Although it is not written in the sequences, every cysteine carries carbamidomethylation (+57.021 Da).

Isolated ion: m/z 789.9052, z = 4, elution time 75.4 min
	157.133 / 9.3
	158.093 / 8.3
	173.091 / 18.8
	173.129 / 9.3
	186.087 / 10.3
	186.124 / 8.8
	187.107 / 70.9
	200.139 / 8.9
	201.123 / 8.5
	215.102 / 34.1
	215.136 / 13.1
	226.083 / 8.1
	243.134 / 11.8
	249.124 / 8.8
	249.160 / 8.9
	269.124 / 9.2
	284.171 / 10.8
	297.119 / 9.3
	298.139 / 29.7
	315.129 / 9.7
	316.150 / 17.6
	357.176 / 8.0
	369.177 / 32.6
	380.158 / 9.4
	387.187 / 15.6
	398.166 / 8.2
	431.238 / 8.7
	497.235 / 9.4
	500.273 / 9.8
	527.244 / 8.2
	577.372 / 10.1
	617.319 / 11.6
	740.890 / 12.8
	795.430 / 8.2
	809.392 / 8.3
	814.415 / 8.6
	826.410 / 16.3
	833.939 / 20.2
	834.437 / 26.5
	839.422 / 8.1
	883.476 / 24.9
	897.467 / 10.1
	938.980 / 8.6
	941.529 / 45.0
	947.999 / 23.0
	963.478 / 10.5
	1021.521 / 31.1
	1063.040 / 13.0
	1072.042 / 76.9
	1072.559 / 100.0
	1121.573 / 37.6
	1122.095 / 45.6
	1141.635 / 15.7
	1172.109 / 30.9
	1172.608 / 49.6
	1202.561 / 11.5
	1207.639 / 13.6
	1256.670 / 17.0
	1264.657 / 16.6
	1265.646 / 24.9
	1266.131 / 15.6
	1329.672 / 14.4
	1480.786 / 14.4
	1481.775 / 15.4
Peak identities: 284.17 -> y2 +HK; 431.24 -> y3 +F; 617.32 -> y4 +W; 941.53 -> y7 +PVK; 1141.64 -> y9 +TV; 1256.67 -> y10 +D; 1480.79 -> y12 +SH; 740.89 -> y12²⁺; 833.94 -> y14²⁺ +SV; 883.48 -> y15²⁺ +V; 948.00 -> y16²⁺ +E; 1021.52 -> y17²⁺ +F; 1072.04 -> y18²⁺ +T; 1121.57 -> y19²⁺ +V; 1172.11 -> y20²⁺ +T; 1207.64 -> y21²⁺ +A; 1264.66 -> y22²⁺ +N; 215.10 -> b2 +DV; 316.15 -> b3 +T; 387.19 -> b4 +A; 500.27 -> b5 +L; 938.98 -> y16-H2O²⁺; 1063.04 -> y18-H2O²⁺; 298.14 -> b3-H2O; 369.18 -> b4-H2O; 187.11 -> a2; 158.09 -> int(NA-CO); 173.09 -> int(TA); 173.13 -> int(VT-CO); 186.09 -> int(NA); 201.12 -> int(VT); 243.13 -> int(LE); 249.12 -> int(TF); 297.12 -> int(ENA-H2O); 315.13 -> int(ENA); 357.18 -> int(LEN); 795.43 -> int(PVKWFH); 834.44 -> y14²⁺+i; 1172.61 -> y20²⁺+i
Best hit: DVTALENATVTFEVSVSHDTVPVKWFHK, probability 0.99
PTMs: none
Molecular formula: C144H218N36O44
Theoretical neutral mass: 3155.5928 Da
Mass error: -0.3 ppm
Matched intensity: 67%
Protein match: Titin (Ttn, A2ASS6)
Neutral mass: 3155.592 Da
Residues the ladder does not order: D1-V2, S15-V16, S17-H18, T20-V21, P22-K24, H27-K28

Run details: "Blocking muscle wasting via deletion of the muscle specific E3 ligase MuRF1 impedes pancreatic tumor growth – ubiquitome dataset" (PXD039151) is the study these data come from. This one is from Mus musculus. Experimental condition: material: tibialis anterior muscle (pooled); extract: diGly (K-ε-GG) ubiquitin remnant peptide enrichment. Digestion protease: trypsin. Setup: Orbitrap Fusion Lumos, HCD.